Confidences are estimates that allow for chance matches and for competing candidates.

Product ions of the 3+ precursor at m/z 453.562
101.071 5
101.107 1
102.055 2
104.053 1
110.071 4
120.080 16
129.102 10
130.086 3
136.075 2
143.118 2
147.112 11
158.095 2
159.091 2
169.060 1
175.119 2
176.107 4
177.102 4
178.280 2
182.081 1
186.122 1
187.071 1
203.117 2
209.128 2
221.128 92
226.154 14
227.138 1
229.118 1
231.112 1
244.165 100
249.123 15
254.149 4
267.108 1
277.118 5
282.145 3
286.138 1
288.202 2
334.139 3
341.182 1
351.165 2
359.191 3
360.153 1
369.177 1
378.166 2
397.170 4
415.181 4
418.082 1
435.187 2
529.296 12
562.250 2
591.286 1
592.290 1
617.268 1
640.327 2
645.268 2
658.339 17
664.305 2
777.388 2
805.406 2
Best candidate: LTTEHIC[+57.0215]SELR [60%]
Peaks accounted for: 175.119: y1, 288.202: y2, 209.128: y3^2, 664.305: y5, 777.388: y6, 102.055: E immonium, 110.071: H immonium

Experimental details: The sample analysed here came from Homo sapiens. Cleavage enzyme: trypsin. Instrument: Thermo Orbitrap Fusion Lumos Tribrid (fragmentation by HCD).